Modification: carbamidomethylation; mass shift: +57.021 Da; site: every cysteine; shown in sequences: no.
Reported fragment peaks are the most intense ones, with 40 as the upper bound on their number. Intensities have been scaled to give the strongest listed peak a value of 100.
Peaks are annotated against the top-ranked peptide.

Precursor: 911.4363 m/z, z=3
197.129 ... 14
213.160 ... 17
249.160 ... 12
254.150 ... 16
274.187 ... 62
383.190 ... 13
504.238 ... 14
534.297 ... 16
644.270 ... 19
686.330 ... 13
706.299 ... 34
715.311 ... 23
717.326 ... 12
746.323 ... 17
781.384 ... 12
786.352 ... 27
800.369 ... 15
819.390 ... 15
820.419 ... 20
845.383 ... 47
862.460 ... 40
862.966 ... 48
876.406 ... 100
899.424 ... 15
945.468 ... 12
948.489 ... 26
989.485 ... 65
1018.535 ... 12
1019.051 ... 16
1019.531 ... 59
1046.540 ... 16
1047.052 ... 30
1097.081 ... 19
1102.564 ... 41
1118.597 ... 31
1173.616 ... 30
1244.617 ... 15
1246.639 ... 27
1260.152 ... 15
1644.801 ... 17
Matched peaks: 274.187 y2 | 504.238 y4 | 706.299 y6 | 819.390 y7 | 876.406 y8 | 989.485 y9 | 1102.564 y10 | 1173.616 y11 | 746.323 b7 | 845.383 b8 | 781.384 b8-CH4SO | 197.129 VP internal | 254.150 PVG internal | 383.190 PVGE internal
Putative peptide: AQAM(ox)QEAVPVGEGGM(ox)AAILGLSDDDVR [fairly confident]
Modifications: oxidation on M4 and oxidation on M15 | Explained intensity: 46% | Bonds covered: 10 of 26 | From protein: Malonyl CoA-acyl carrier protein transacylase (fabD, Q1LKM0) | Protein positions: 116-142 | Observed mass: 2731.287 Da

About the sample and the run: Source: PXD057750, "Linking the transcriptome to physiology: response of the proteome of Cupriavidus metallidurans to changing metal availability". Sample: Cupriavidus metallidurans CH34. Proteins were digested with trypsin. Recorded with HCD fragmentation (instrument: Orbitrap Exploris 480).